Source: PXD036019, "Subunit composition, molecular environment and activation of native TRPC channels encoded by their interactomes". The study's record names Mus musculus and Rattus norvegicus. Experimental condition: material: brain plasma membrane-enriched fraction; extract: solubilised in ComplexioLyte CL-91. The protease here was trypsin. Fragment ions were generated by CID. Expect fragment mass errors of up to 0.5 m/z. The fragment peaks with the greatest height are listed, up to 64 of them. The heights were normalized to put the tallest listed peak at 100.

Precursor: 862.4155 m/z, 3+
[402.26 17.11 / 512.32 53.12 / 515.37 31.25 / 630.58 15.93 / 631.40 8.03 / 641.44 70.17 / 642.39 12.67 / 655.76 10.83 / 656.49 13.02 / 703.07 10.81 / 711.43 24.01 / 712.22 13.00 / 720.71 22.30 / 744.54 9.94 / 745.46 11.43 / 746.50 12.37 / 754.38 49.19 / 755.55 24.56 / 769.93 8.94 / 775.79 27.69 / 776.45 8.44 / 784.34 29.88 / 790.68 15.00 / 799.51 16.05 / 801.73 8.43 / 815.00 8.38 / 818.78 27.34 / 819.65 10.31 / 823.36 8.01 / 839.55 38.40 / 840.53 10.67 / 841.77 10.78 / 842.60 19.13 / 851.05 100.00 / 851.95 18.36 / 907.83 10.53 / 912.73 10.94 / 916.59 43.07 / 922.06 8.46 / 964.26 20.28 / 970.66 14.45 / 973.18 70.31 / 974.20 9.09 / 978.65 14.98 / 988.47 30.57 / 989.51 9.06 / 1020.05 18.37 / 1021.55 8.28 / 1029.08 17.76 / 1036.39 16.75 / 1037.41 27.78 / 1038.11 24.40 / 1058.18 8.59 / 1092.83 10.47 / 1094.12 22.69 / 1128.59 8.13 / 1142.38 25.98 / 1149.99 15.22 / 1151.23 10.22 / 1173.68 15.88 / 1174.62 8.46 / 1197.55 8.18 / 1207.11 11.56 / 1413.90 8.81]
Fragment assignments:
402.26 → y3 +VQR
515.37 → y4 +L
745.46 → y6 +DD
988.47 → y8 +EN
1173.68 → y10 +GQ
655.76 → y11^2 +H
784.34 → y13^2 +QE
916.59 → y15^2 +LC[Trioxidation]
973.18 → y16^2 +L
1037.41 → y17^2 +E
1094.12 → y18^2 +I
512.32 → b4
641.44 → b5 +E
754.38 → b6 +L
799.51 → b13^2
978.65 → b16^2 +END
1092.83 → b18^2 +DL
1142.38 → b19^2 +V
851.05 → y14-H2O^2
1128.59 → b9-H2O
839.55 → a7
642.39 → b5+i
755.55 → b6+i
989.51 → y8+i
1174.62 → y10+i
Rank 1: LREIELLC[Trioxidation]QEHGQENDDLVQR
Reliability: 85%
Modifications: trioxidation on C8
Molecular formula: C105H173N33O41S
Calculated mass: 2584.2187 Da
Precursor mass error: +2.3 ppm
Matched intensity: 59%
Backbone bonds with an ion: 13 of 20
Residues whose order the peaks leave open: L1-E3, L7-C8, Q9-E10, G12-Q13, E14-N15, Q20-R21